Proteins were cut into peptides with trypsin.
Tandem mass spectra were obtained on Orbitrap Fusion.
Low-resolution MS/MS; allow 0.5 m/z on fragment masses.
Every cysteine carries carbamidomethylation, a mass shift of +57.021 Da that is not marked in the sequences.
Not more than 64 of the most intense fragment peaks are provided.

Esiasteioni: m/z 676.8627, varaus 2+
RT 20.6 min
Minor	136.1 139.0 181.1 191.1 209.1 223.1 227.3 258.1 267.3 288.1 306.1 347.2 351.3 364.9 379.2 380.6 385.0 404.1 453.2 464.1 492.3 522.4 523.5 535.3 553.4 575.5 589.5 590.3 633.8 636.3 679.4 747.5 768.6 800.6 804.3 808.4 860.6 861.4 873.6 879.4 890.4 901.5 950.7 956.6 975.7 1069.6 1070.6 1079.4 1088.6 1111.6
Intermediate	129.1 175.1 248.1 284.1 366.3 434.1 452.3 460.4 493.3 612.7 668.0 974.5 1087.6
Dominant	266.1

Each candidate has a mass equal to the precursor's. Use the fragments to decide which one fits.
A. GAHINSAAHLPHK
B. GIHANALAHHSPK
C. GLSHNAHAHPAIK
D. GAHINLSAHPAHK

Answer: D (GAHINLSAHPAHK). The counts of b and y ions that match are 12 for A, 5 for B, 2 for C and 16 for D.

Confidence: 99%
Peak labels: 284.1 y2; 452.3 y4; 747.5 y7; 860.6 y8; 974.5 y9; 1087.6 y10; 612.7 y11++; 129.1 b2; 266.1 b3; 379.2 b4; 493.3 b5; 901.5 b9; 1069.6 b11; 956.6 y9-H2O; 248.1 b3-H2O; 351.3 a4; 535.3 b11++ or y10-H2O++; 668.0 precursor-H2O++; 453.2 y4 isotope; 975.7 y9 isotope; 1088.6 y10 isotope